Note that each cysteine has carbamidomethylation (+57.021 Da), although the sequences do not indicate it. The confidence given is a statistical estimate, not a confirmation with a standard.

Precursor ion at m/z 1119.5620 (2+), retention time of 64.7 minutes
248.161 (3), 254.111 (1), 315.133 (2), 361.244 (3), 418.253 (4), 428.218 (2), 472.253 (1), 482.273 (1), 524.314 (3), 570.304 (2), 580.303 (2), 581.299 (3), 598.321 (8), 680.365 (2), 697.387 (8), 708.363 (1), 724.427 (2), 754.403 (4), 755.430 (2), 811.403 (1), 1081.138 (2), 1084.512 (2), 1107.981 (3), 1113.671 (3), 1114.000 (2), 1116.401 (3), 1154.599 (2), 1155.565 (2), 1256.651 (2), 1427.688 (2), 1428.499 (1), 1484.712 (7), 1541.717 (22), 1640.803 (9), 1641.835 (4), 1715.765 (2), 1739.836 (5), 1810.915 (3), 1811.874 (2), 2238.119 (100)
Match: GQELAVVGGGDTATEESLYLTK
Posterior probability: 99%
Mods: none; Molecular formula: C96H156N24O37; Theoretical neutral mass: 2237.1063 Da; Mass error: +1.4 ppm; Explained intensity: 85%; Cleavages seen: 13 of 21; Order taken from the database: G1-E3, G10-T12, T14-E16, S17-L18, T21-K22
Fragment matches:
248.161 → y2
361.244 → y3
524.314 → y4
724.427 → y6
1154.599 → y10
1427.688 → y13
1484.712 → y14
1541.717 → y15
1640.803 → y16
1739.836 → y17
1810.915 → y18
315.133 → b3
428.218 → b4
598.321 → b6
697.387 → b7
754.403 → b8
1084.512 → b12
1155.565 → b13
580.303 → b6-H2O
581.299 → b6-NH3
680.365 → b7-NH3
2238.119 → precursor

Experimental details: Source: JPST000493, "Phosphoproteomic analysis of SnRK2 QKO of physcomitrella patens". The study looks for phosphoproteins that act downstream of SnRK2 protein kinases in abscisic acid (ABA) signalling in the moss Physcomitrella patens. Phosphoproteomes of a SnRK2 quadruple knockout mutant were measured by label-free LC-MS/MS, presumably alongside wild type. The sample: organism: Physcomitrella patens. Digestion enzyme: trypsin. MS/MS acquired on TripleTOF 5600.